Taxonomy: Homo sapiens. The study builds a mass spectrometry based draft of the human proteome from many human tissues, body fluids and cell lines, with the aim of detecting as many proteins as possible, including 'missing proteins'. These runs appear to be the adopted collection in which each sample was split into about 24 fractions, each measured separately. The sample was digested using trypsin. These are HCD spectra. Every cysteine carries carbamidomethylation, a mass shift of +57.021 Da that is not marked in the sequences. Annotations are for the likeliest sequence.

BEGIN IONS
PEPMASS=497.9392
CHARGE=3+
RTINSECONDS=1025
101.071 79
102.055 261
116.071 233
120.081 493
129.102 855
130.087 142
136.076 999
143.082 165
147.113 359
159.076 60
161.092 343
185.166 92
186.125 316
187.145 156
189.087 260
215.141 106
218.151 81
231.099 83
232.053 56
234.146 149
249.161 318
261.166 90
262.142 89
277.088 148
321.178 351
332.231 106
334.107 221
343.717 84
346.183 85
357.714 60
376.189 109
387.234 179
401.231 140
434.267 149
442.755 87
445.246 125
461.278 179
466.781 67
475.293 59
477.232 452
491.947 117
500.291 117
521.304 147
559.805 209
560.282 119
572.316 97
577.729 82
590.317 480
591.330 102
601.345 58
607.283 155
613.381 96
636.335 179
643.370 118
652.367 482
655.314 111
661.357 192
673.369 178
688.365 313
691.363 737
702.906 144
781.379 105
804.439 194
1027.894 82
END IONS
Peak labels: 129.10: y1-H2O; 691.36: y6; 652.37: y12²⁺; 590.32: y5; 477.23: y4; 147.11: y1; 161.09: a2; 688.37: b7; 189.09: b2; 559.81: y10²⁺; 804.44: y7; 130.09: y1-NH3; 401.23: b8²⁺; 445.25: b5; 643.37: y12-H2O²⁺; 376.19: y3; 262.14: y2; 346.18: y6²⁺; 466.78: y8²⁺
Peptide matches:
1. STGKAN[Deamidated]KITITNDK (confidence 0.99)
Modifications: deamidation on N6
Molecular formula: C62H110N18O24
Intensity explained: 43%
Measured neutral mass: 1490.796 Da
Residues whose order the peaks leave open: S1-T2, G3-K4